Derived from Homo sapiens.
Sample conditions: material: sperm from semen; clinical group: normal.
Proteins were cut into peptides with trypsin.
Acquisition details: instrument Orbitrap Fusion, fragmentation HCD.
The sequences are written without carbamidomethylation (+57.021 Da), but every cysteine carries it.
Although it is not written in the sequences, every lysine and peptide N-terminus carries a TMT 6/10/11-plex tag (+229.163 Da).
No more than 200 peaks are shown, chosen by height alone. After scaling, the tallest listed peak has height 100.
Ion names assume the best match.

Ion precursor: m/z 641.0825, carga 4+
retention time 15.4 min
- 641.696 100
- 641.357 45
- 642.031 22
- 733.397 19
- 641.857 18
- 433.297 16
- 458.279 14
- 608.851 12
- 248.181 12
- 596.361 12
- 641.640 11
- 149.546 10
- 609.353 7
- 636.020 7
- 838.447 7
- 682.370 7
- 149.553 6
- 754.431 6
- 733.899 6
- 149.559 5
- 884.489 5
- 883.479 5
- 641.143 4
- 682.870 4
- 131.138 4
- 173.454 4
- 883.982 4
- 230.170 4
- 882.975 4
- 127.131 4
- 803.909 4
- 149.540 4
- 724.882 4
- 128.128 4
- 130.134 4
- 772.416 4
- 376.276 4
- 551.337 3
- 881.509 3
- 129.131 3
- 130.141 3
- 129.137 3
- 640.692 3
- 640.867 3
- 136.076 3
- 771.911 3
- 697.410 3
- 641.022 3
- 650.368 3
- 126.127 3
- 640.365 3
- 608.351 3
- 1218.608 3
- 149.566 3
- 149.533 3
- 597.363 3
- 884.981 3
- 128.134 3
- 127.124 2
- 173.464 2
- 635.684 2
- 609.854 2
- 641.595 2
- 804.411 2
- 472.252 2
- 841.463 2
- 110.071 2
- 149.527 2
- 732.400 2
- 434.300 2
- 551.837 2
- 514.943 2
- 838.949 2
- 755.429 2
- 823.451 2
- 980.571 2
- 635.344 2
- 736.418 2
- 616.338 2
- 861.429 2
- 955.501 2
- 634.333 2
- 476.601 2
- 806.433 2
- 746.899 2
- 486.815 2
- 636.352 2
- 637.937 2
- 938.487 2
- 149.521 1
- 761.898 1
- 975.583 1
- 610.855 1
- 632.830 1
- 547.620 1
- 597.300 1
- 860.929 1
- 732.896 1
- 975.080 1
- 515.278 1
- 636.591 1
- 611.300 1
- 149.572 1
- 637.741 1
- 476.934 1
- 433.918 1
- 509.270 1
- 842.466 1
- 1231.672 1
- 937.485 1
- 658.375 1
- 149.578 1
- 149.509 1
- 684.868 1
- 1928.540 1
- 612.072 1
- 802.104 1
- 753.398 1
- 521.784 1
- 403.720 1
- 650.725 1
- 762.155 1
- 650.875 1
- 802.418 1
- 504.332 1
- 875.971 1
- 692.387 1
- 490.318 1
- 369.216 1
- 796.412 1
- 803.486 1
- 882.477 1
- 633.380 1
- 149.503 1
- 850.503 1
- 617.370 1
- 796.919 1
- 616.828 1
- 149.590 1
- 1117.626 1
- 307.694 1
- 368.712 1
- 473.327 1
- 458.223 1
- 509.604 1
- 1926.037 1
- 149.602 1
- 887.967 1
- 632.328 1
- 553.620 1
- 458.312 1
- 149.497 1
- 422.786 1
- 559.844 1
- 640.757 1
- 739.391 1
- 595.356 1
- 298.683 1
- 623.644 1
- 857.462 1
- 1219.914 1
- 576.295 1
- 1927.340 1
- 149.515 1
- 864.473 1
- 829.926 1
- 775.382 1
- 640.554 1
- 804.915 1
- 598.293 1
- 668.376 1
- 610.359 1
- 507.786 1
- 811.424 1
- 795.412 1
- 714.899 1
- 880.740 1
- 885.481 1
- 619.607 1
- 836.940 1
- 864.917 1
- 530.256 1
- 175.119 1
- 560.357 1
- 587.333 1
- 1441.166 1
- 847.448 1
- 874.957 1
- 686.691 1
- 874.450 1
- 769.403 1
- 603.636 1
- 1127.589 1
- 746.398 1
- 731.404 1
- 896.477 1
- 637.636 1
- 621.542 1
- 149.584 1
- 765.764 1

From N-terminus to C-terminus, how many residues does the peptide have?
It contains 18 residues.

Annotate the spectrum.
y1 +K at 376.276 | y2 +G at 433.297 | y3 +Y at 596.361 | y3++ at 298.683 | y4 +T at 697.410 | y5 +G at 754.431 | y6 +S at 841.463 | y7 +N at 955.501 | b4++ at 422.786 | b6++ +AG at 486.815 | b7++ +E at 551.337 | b8++ +D at 608.851 | b9++ +M[Oxidation] at 682.370 | b10++ +Q at 746.398 | b11++ +D at 803.909 | b12++ +N at 860.929 | y5-H2O at 736.418 | y5-H2O++ at 368.712 | y6-H2O at 823.451 | y7-H2O at 937.485 | y7-NH3 at 938.487 | Imm-Y at 136.076 | whole tag at 230.170 | reporter ion at 126.127 | reporter ion at 127.124 | reporter ion at 127.131 | reporter ion at 128.128 | reporter ion at 128.134 | reporter ion at 129.131 | reporter ion at 129.137 | reporter ion at 130.134 | reporter ion at 130.141 | reporter ion at 131.138 | y2 iso1 at 434.300 | b7++ iso1 at 551.837 | y3 iso1 at 597.363 | b8++ iso1 at 609.353 | b8++ iso2 at 609.854 | b8++ iso3 at 610.359 | b9++ iso1 at 682.870 | y5 iso1 at 755.429 | b11++ iso1 at 804.411 | b11++ iso2 at 804.915 | y6 iso1 at 842.466 | b12++ iso1 at 861.429

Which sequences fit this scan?
  KTGVAGEDM[Oxidation]QDNSGTYGK: 99%